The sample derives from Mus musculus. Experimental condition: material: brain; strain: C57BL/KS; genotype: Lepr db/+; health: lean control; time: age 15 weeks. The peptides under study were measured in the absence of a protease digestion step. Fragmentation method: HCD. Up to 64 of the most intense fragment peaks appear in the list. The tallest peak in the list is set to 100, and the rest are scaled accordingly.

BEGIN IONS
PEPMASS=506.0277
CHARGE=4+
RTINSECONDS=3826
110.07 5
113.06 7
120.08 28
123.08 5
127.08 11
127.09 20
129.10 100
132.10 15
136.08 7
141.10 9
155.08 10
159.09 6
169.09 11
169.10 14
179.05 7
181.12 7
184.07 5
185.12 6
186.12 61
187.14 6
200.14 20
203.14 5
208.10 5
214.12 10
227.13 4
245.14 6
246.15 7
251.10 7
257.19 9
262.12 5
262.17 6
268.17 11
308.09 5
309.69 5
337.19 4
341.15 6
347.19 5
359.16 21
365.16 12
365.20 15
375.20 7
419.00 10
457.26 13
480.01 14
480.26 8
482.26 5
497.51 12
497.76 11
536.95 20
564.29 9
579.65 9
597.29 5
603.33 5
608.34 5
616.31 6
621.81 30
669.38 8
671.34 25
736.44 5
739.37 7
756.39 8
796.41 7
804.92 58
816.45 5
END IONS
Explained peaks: 132.10 = y1; 203.14 = y2; 608.34 = y5; 736.44 = y6; 564.29 = y9²⁺; 621.81 = y10²⁺; 671.34 = y11²⁺; 756.39 = y13²⁺; 804.92 = y14²⁺; 536.95 = y14³⁺; 579.65 = y15³⁺; 603.33 = y16³⁺; 214.12 = b2; 796.41 = y14-NH3²⁺; 186.12 = a2; 127.09 = PG-CO internal; 155.08 = PG internal; 200.14 = AK internal; 268.17 = PGL internal; 482.26 = PGLVD internal; 597.29 = PGLVDD internal; 120.08 = imm. F; 136.08 = imm. Y
Best match: NVAKPGLVDDFEKKYNAL
Certainty: very high
Chemical formula: C92H145N23O28; Mass error: +9.3 ppm; Backbone bonds with an ion: 11 of 17; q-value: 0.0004; Protein: ATP synthase peripheral stalk subunit d, mitochondrial (Atp5pd, Q9DCX2)